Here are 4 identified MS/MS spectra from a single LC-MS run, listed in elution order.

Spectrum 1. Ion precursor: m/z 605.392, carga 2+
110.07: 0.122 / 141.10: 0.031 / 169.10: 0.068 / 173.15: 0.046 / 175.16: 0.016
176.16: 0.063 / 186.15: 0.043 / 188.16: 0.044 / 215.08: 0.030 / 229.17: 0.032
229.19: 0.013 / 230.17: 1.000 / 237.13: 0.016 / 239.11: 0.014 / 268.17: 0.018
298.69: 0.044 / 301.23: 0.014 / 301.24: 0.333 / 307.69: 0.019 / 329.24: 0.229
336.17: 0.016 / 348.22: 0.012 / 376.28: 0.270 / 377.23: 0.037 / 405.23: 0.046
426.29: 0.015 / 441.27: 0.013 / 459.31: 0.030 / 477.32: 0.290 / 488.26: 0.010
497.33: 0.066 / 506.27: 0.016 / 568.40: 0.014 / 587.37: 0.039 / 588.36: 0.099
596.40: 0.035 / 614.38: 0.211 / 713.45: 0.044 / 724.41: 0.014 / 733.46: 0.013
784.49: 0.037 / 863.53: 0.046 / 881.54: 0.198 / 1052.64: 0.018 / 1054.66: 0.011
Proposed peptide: (+229.16)-VPAVHTK(+229.16), probability 99%
Matched intensity: 84%; Bonds covered: 6 of 6; Residues whose order the peaks leave open: none
Peak annotations:
110.07: 0.122 [H immonium] / 141.10: 0.031 [int. PA-CO] / 169.10: 0.068 [int. PA] / 173.15: 0.046 [n/a] / 175.16: 0.016 [n/a]
176.16: 0.063 [n/a] / 186.15: 0.043 [n/a] / 188.16: 0.044 [n/a] / 215.08: 0.030 [n/a] / 229.17: 0.032 [n/a]
229.19: 0.013 [n/a] / 230.17: 1.000 [tag ion] / 237.13: 0.016 [int. VH] / 239.11: 0.014 [int. HT] / 268.17: 0.018 [int. PAV]
298.69: 0.044 [n/a] / 301.23: 0.014 [n/a] / 301.24: 0.333 [a1] / 307.69: 0.019 [n/a] / 329.24: 0.229 [b1]
336.17: 0.016 [n/a] / 348.22: 0.012 [y4-H2O(2+)] / 376.28: 0.270 [y1] / 377.23: 0.037 [n/a] / 405.23: 0.046 [int. PAVH]
426.29: 0.015 [b2] / 441.27: 0.013 [y6(2+)] / 459.31: 0.030 [y2-H2O] / 477.32: 0.290 [y2] / 488.26: 0.010 [n/a]
497.33: 0.066 [b3] / 506.27: 0.016 [int. PAVHT] / 568.40: 0.014 [a4] / 587.37: 0.039 [n/a] / 588.36: 0.099 [n/a]
596.40: 0.035 [b4] / 614.38: 0.211 [y3] / 713.45: 0.044 [y4] / 724.41: 0.014 [n/a] / 733.46: 0.013 [b5]
784.49: 0.037 [y5] / 863.53: 0.046 [y6-H2O] / 881.54: 0.198 [y6] / 1052.64: 0.018 [n/a] / 1054.66: 0.011 [n/a]

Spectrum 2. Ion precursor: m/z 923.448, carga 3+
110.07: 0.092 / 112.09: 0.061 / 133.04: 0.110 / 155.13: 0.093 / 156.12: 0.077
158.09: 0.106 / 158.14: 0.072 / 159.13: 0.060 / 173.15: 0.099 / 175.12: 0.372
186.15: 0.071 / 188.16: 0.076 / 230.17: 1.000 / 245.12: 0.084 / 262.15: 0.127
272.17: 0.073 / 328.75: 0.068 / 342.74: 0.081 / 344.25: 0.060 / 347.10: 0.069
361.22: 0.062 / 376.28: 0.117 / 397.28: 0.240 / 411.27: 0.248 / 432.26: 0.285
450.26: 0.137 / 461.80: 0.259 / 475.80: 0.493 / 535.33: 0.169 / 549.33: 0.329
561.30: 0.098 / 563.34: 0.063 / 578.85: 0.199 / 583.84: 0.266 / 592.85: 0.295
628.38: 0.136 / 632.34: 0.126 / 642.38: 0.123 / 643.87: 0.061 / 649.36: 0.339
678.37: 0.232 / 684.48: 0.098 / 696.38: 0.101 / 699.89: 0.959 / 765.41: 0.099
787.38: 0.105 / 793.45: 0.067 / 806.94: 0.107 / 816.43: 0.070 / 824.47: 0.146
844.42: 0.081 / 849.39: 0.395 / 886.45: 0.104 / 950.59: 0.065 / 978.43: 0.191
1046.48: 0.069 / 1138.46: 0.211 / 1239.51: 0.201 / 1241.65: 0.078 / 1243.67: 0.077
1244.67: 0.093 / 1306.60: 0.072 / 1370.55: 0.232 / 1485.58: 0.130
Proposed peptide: (+229.16)-PK(+229.16)HEFSVDMTC(+57.02)EGC(+57.02)AEAVSR, probability 99%
Matched intensity: 65%; Bonds covered: 17 of 19; Residues whose order the peaks leave open: P1-K2, G13-C14
Peak annotations:
110.07: 0.092 [H immonium] / 112.09: 0.061 [R-NH3 immonium] / 133.04: 0.110 [C(cam) immonium] / 155.13: 0.093 [n/a] / 156.12: 0.077 [n/a]
158.09: 0.106 [y1-NH3] / 158.14: 0.072 [n/a] / 159.13: 0.060 [n/a] / 173.15: 0.099 [n/a] / 175.12: 0.372 [y1]
186.15: 0.071 [n/a] / 188.16: 0.076 [n/a] / 230.17: 1.000 [tag ion] / 245.12: 0.084 [y2-NH3] / 262.15: 0.127 [y2]
272.17: 0.073 [n/a] / 328.75: 0.068 [n/a] / 342.74: 0.081 [b2(2+)] / 344.25: 0.060 [n/a] / 347.10: 0.069 [int. C(+57.02)EG]
361.22: 0.062 [y3] / 376.28: 0.117 [n/a] / 397.28: 0.240 [n/a] / 411.27: 0.248 [b3(2+)] / 432.26: 0.285 [y4]
450.26: 0.137 [n/a] / 461.80: 0.259 [n/a] / 475.80: 0.493 [b4(2+)] / 535.33: 0.169 [n/a] / 549.33: 0.329 [b5(2+)]
561.30: 0.098 [y5] / 563.34: 0.063 [n/a] / 578.85: 0.199 [n/a] / 583.84: 0.266 [b6-H2O(2+)] / 592.85: 0.295 [b6(2+)]
628.38: 0.136 [n/a] / 632.34: 0.126 [y6] / 642.38: 0.123 [b7(2+)] / 643.87: 0.061 [n/a] / 649.36: 0.339 [n/a]
678.37: 0.232 [n/a] / 684.48: 0.098 [b2] / 696.38: 0.101 [n/a] / 699.89: 0.959 [b8(2+)] / 765.41: 0.099 [b9(2+)]
787.38: 0.105 [n/a] / 793.45: 0.067 [n/a] / 806.94: 0.107 [b10-H2O(2+)] / 816.43: 0.070 [n/a] / 824.47: 0.146 [n/a]
844.42: 0.081 [n/a] / 849.39: 0.395 [y8] / 886.45: 0.104 [n/a] / 950.59: 0.065 [b4] / 978.43: 0.191 [y9]
1046.48: 0.069 [n/a] / 1138.46: 0.211 [y10] / 1239.51: 0.201 [y11] / 1241.65: 0.078 [n/a] / 1243.67: 0.077 [n/a]
1244.67: 0.093 [n/a] / 1306.60: 0.072 [n/a] / 1370.55: 0.232 [y12] / 1485.58: 0.130 [y13]

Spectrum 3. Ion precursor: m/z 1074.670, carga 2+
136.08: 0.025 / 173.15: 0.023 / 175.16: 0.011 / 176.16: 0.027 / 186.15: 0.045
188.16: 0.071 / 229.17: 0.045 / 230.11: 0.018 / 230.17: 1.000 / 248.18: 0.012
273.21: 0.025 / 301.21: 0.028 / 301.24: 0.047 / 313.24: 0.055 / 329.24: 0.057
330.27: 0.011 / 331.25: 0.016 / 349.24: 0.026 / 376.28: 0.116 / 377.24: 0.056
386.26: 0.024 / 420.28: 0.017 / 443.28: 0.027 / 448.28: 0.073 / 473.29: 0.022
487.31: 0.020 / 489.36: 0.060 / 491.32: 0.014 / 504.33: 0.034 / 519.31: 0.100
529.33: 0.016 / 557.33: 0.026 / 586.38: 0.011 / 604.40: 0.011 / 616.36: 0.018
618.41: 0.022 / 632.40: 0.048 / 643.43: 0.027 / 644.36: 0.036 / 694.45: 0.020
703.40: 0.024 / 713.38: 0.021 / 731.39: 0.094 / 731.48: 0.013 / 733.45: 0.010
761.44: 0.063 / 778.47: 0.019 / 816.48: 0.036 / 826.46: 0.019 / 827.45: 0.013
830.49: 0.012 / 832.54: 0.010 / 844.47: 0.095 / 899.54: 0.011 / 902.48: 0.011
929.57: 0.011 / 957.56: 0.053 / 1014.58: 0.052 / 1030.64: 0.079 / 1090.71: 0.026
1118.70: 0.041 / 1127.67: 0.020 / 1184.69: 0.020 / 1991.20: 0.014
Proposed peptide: (+229.16)-FAALEK(+229.16)PTTLELK(+229.16), probability 99%
Matched intensity: 59%; Bonds covered: 11 of 12; Residues whose order the peaks leave open: P7-T8
Peak annotations:
136.08: 0.025 [n/a] / 173.15: 0.023 [n/a] / 175.16: 0.011 [n/a] / 176.16: 0.027 [n/a] / 186.15: 0.045 [n/a]
188.16: 0.071 [n/a] / 229.17: 0.045 [n/a] / 230.11: 0.018 [n/a] / 230.17: 1.000 [tag ion] / 248.18: 0.012 [n/a]
273.21: 0.025 [n/a] / 301.21: 0.028 [n/a] / 301.24: 0.047 [n/a] / 313.24: 0.055 [n/a] / 329.24: 0.057 [n/a]
330.27: 0.011 [n/a] / 331.25: 0.016 [n/a] / 349.24: 0.026 [a1] / 376.28: 0.116 [y1] / 377.24: 0.056 [b1]
386.26: 0.024 [n/a] / 420.28: 0.017 [a2] / 443.28: 0.027 [n/a] / 448.28: 0.073 [b2] / 473.29: 0.022 [n/a]
487.31: 0.020 [n/a] / 489.36: 0.060 [y2] / 491.32: 0.014 [a3] / 504.33: 0.034 [n/a] / 519.31: 0.100 [b3]
529.33: 0.016 [n/a] / 557.33: 0.026 [n/a] / 586.38: 0.011 [n/a] / 604.40: 0.011 [a4] / 616.36: 0.018 [n/a]
618.41: 0.022 [y3] / 632.40: 0.048 [b4] / 643.43: 0.027 [n/a] / 644.36: 0.036 [n/a] / 694.45: 0.020 [y8(2+)]
703.40: 0.024 [n/a] / 713.38: 0.021 [n/a] / 731.39: 0.094 [n/a] / 731.48: 0.013 [y4] / 733.45: 0.010 [a5]
761.44: 0.063 [b5] / 778.47: 0.019 [n/a] / 816.48: 0.036 [n/a] / 826.46: 0.019 [n/a] / 827.45: 0.013 [n/a]
830.49: 0.012 [b11(2+)] / 832.54: 0.010 [y5] / 844.47: 0.095 [n/a] / 899.54: 0.011 [n/a] / 902.48: 0.011 [n/a]
929.57: 0.011 [n/a] / 957.56: 0.053 [n/a] / 1014.58: 0.052 [n/a] / 1030.64: 0.079 [y7] / 1090.71: 0.026 [a6]
1118.70: 0.041 [b6] / 1127.67: 0.020 [n/a] / 1184.69: 0.020 [n/a] / 1991.20: 0.014 [n/a]

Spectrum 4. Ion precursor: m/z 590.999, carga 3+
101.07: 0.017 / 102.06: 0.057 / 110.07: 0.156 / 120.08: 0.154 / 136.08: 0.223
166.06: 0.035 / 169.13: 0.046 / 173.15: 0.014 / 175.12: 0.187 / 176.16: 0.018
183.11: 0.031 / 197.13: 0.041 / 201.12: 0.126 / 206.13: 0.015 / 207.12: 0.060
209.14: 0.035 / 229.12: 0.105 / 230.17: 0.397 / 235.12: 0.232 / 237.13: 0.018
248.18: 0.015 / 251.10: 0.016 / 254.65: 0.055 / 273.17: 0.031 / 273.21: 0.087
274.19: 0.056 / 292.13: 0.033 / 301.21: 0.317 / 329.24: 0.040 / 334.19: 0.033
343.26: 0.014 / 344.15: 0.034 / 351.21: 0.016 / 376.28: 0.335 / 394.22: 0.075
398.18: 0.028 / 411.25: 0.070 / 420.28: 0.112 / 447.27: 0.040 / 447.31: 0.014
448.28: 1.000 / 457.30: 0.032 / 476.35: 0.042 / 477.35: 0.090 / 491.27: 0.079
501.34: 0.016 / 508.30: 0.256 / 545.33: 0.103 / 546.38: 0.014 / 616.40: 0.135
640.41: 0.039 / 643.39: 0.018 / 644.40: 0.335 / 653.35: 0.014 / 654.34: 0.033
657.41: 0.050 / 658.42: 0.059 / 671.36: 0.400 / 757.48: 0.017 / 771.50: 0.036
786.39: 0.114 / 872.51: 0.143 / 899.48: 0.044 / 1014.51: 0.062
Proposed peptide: (+229.16)-AFPVLDIDYPHVR, probability 99%
Matched intensity: 83%; Bonds covered: 12 of 12; Residues whose order the peaks leave open: none
Peak annotations:
101.07: 0.017 [n/a] / 102.06: 0.057 [n/a] / 110.07: 0.156 [H immonium] / 120.08: 0.154 [F immonium] / 136.08: 0.223 [Y immonium]
166.06: 0.035 [n/a] / 169.13: 0.046 [int. PV-CO] / 173.15: 0.014 [n/a] / 175.12: 0.187 [y1] / 176.16: 0.018 [n/a]
183.11: 0.031 [n/a] / 197.13: 0.041 [int. PV] / 201.12: 0.126 [int. LD-CO] / 206.13: 0.015 [y3(2+)] / 207.12: 0.060 [int. PH-CO]
209.14: 0.035 [int. HV-CO] / 229.12: 0.105 [int. LD] / 230.17: 0.397 [tag ion] / 235.12: 0.232 [int. PH] / 237.13: 0.018 [int. HV]
248.18: 0.015 [n/a] / 251.10: 0.016 [n/a] / 254.65: 0.055 [y4(2+)] / 273.17: 0.031 [n/a] / 273.21: 0.087 [a1]
274.19: 0.056 [y2] / 292.13: 0.033 [n/a] / 301.21: 0.317 [b1] / 329.24: 0.040 [n/a] / 334.19: 0.033 [int. PHV]
343.26: 0.014 [n/a] / 344.15: 0.034 [int. DID] / 351.21: 0.016 [n/a] / 376.28: 0.335 [n/a] / 394.22: 0.075 [y3-NH3]
398.18: 0.028 [int. YPH] / 411.25: 0.070 [y3] / 420.28: 0.112 [a2] / 447.27: 0.040 [n/a] / 447.31: 0.014 [n/a]
448.28: 1.000 [b2] / 457.30: 0.032 [n/a] / 476.35: 0.042 [n/a] / 477.35: 0.090 [n/a] / 491.27: 0.079 [y4-NH3]
501.34: 0.016 [n/a] / 508.30: 0.256 [y4] / 545.33: 0.103 [b3] / 546.38: 0.014 [n/a] / 616.40: 0.135 [a4]
640.41: 0.039 [n/a] / 643.39: 0.018 [n/a] / 644.40: 0.335 [b4] / 653.35: 0.014 [y11-H2O(2+)] / 654.34: 0.033 [y5-NH3]
657.41: 0.050 [n/a] / 658.42: 0.059 [n/a] / 671.36: 0.400 [y5] / 757.48: 0.017 [b5] / 771.50: 0.036 [n/a]
786.39: 0.114 [y6] / 872.51: 0.143 [b6] / 899.48: 0.044 [y7] / 1014.51: 0.062 [y8]

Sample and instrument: In terms of species, the sample is from Mus musculus. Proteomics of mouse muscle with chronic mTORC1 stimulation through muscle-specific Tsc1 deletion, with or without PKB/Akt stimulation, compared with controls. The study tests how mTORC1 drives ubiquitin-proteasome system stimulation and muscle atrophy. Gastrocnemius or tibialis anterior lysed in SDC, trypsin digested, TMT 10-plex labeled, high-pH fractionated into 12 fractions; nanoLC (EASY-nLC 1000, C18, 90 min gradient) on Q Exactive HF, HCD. Experimental condition: material: skeletal muscle. The protease here was trypsin. Instrument of acquisition: Q Exactive HF.